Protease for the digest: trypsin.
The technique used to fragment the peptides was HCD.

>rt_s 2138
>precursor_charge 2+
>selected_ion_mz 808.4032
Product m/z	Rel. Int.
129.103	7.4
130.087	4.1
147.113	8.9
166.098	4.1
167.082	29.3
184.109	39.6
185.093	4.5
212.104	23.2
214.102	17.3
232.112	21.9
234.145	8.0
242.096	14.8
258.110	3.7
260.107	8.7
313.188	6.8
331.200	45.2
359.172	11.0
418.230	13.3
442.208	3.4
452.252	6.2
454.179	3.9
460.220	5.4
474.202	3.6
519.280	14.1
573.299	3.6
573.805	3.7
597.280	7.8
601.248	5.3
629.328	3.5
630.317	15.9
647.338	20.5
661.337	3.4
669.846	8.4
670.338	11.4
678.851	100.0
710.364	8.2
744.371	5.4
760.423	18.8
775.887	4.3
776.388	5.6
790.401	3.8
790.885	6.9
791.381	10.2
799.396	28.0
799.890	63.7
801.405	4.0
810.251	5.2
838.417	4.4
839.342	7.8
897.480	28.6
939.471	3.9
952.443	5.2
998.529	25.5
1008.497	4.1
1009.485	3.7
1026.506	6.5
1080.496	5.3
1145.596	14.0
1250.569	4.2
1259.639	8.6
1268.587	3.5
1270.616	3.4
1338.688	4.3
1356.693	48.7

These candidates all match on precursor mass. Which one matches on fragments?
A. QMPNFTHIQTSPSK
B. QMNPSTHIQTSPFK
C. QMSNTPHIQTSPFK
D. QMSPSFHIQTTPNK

A
In terms of matched b and y ions, the counts are 16 for A, 7 for B, 5 for C and 5 for D.

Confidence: 0.99
Ions assigned: y1-H2O 129.103 | y1-NH3 130.087 | y1 147.113 | internal SP-H2O 167.082 | internal PN-CO 184.109 | internal SP 185.093 | internal PN 212.104 | a2 232.112 | y2 234.145 | b2-H2O 242.096 | b2 260.107 | y3-H2O 313.188 | y3 331.200 | internal PNF 359.172 | y4 418.230 | b4-NH3 454.179 | internal PNFT 460.220 | y5 519.280 | y10^2 573.299 | y10^2 13C 573.805 | internal PNFTH 597.280 | b5-NH3 601.248 | y6-H2O 629.328 | y6 647.338 | y12-H2O^2 669.846 | y12-NH3^2 670.338 | y12^2 678.851 | internal PNFTHI 710.364 | y13^2 744.371 | y7 760.423 | parent-H2O^2 799.396 | parent-NH3^2 799.890 | y8 897.480 | b8-NH3 952.443 | y9 998.529 | b9-NH3 1080.496 | y10 1145.596 | y11 1259.639 | b11-NH3 1268.587 | y12-H2O 1338.688 | y12 1356.693